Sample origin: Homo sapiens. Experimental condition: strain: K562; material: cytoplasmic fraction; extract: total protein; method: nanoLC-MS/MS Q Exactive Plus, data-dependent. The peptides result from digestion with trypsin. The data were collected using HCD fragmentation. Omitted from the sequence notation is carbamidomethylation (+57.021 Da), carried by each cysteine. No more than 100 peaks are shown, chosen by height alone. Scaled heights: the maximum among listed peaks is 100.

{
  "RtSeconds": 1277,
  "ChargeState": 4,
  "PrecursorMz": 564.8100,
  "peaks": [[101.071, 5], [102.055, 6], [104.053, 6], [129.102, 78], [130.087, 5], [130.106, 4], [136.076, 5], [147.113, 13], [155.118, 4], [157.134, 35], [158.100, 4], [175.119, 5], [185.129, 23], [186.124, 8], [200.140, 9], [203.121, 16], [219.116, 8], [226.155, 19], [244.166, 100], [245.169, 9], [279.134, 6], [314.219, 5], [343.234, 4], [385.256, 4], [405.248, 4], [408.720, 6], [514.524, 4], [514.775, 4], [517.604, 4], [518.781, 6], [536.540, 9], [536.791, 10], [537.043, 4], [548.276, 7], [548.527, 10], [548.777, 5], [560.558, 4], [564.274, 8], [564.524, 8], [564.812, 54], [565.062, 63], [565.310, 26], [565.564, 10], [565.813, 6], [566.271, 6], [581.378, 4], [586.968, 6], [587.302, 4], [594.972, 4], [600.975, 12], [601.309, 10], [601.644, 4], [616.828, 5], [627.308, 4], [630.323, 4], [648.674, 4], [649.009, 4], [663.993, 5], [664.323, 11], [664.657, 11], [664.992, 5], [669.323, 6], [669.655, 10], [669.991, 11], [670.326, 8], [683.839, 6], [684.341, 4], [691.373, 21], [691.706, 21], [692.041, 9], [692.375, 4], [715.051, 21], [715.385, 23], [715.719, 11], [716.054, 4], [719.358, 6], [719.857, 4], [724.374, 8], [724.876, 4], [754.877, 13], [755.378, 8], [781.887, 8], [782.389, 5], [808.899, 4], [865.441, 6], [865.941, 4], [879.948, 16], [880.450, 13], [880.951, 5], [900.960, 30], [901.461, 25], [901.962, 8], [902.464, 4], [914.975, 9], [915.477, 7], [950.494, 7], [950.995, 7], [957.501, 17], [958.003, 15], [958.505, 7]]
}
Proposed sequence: IAKGKPVDSQTSRSESEIVPK
Certainty: 0.99
Elemental formula: C96H166N28O34
Calculated mass: 2255.2121 Da
Explained intensity: 75%
Cleavages seen: 11 of 20
From protein: HBS1-like protein (HBS1L, Q9Y450)
Species: Homo sapiens
Measured neutral mass: 2255.211 Da
Fragment assignments: 101.071 = Q immonium, 102.055 = E immonium, 129.102 = y1-H2O, 130.087 = y1-NH3, 130.106 = y1-H2O iso1, 147.113 = y1, 157.134 = a2, 185.129 = b2, 186.124 = int KG, 200.140 = int AK, 226.155 = y2-H2O, 244.166 = y2, 245.169 = y2 iso1, 314.219 = int KGK, 343.234 = y3, 385.256 = int AKGK, 405.248 = b8 2+, 518.781 = y19 4+, 536.540 = y20 4+, 536.791 = y20 4+ iso1, 537.043 = y20 4+ iso2, 560.558 = precursor-NH3 4+, 564.812 = precursor 4+, 565.062 = precursor 4+ iso1, 565.310 = precursor 4+ iso2, 565.564 = precursor 4+ iso3, 586.968 = y16 3+, 587.302 = y16 3+ iso1, 600.975 = b17 3+, 601.309 = b17 3+ iso1, 601.644 = b17 3+ iso2, 616.828 = y11 2+, 648.674 = y18 3+, 649.009 = y18 3+ iso1, 691.373 = y19 3+, 691.706 = y19 3+ iso1, 692.041 = y19 3+ iso2, 692.375 = y19 3+ iso3, 715.051 = y20 3+, 715.385 = y20 3+ iso1, 715.719 = y20 3+ iso2, 716.054 = y20 3+ iso3, 724.374 = y13 2+, 724.876 = y13 2+ iso1, 781.887 = y14 2+, 782.389 = y14 2+ iso1, 879.948 = y16 2+, 880.450 = y16 2+ iso1, 880.951 = y16 2+ iso2, 900.960 = b17 2+, 901.461 = b17 2+ iso1, 901.962 = b17 2+ iso2, 902.464 = b17 2+ iso3, 957.501 = b18 2+, 958.003 = b18 2+ iso1, 958.505 = b18 2+ iso2